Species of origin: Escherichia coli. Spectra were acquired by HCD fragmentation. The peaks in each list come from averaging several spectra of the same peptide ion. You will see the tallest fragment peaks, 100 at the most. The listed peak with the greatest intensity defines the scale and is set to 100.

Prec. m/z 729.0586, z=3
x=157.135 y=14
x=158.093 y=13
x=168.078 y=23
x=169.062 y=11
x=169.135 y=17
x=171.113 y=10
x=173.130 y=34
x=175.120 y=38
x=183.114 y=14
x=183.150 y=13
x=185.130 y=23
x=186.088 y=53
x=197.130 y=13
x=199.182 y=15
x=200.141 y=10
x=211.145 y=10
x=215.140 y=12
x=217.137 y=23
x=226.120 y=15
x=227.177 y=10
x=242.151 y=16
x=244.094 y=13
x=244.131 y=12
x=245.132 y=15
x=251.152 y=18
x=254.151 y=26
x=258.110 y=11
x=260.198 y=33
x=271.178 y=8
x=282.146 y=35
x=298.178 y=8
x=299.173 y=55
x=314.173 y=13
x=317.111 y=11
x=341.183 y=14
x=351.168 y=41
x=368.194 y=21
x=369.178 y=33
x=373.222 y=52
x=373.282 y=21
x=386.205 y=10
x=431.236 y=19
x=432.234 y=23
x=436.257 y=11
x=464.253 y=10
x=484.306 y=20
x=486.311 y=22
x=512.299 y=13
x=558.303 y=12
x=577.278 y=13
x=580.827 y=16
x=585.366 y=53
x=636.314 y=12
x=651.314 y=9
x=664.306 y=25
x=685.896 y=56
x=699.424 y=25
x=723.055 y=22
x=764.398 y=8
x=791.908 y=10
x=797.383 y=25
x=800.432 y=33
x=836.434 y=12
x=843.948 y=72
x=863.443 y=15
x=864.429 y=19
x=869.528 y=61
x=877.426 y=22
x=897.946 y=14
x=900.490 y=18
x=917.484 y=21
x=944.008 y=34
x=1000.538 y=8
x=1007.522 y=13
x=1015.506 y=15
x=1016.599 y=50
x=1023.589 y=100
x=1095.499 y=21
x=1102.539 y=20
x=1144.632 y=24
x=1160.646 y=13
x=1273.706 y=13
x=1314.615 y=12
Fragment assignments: 1023.589 y9 | 843.948 y16^2 | 685.896 y12^2 | 299.173 b3 | 585.366 y5 | 186.088 b2 | 282.146 b3-17 | 944.008 y18^2 | 800.432 y15^2 | 260.198 y2 | 369.178 b4-17 | 797.383 b9-18 | 168.078 b2-18 | 723.055 parent-18^3 | 373.282 y3 | 368.194 b4-18 | 251.152 internal LH | 900.490 y17^2 | 169.135 internal VP-28 | 580.827 y10^2 | 226.120 internal PQ | 199.182 internal IL-28 | 897.946 b18-18^2 | 197.130 internal VP | 1160.646 y10 | 183.150 internal PL-28 | 1007.522 b11-18 | 512.299 y9^2 | 158.093 a2 | 317.111 internal SGGD | 169.062 b2-17 | 386.205 b4 | 791.908 b16-18^2 | 227.177 internal IL | 171.113 internal GI | 211.145 internal PL | 651.314 internal PQNVPD | 271.178 a3
Assignment: QGISLSGGDPLHPQNVPDILK
Confidence: 99%
Modified residues: none; Molecular formula: C96H157N27O31; Calculated mass: 2184.1539 Da; Explained intensity: 51%; Backbone bonds with an ion: 11 of 20; Source protein: Anaerobic ribonucleoside-triphosphate reductase-activating protein (nrdG, P0A9N8); Residues the ladder does not order: Q1-G2, G7-D9, P10-L11, P13-V16, P17-D18, L20-K21